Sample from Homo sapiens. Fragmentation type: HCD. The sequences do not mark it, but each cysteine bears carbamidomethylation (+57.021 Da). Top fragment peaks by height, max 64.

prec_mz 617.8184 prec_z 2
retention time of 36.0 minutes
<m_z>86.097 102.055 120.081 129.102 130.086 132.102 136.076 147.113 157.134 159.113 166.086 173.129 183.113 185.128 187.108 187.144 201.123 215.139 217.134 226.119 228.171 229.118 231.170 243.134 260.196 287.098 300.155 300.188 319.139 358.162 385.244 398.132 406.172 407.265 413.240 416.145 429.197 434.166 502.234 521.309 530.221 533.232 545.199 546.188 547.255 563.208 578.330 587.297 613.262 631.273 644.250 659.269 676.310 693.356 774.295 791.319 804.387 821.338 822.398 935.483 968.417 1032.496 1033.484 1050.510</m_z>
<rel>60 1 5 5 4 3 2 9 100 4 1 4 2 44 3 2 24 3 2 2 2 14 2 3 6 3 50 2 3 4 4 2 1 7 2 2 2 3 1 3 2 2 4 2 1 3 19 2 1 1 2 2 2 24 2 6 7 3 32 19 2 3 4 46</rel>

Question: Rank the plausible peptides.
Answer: ALDLEDGNFLK (near certain, 99%)

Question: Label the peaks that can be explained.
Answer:
* 86.097 = imm L/I
* 102.055 = imm E
* 120.081 = imm F
* 129.102 = y1-18
* 130.086 = y1-17
* 147.113 = y1
* 157.134 = a2
* 185.128 = b2
* 201.123 = int. LD-28
* 215.139 = int. LE-28
* 229.118 = int. LD
* 243.134 = int. LE
* 260.196 = y2
* 287.098 = int. DGN
* 300.155 = b3
* 319.139 = int. GNF
* 358.162 = int. DLE
* 385.244 = a4
* 407.265 = y3
* 413.240 = b4
* 434.166 = int. DGNF
* 521.309 = y4
* 578.330 = y5
* 693.356 = y6
* 804.387 = y7-18
* 822.398 = y7
* 935.483 = y8
* 1032.496 = y9-18
* 1033.484 = y9-17
* 1050.510 = y9

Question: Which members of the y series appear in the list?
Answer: y1, y2, y3, y4, y5, y6, y7, y8 and y9.

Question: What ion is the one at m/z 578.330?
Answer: m/z 578.330 is labelled y5, which refers to the last 5 residues (GNFLK), charge 1+.

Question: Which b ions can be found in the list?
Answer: b2, b3 and b4.

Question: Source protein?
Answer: 5'-nucleotidase domain-containing protein 1 (NT5DC1, Q5TFE4), residues 67 to 77.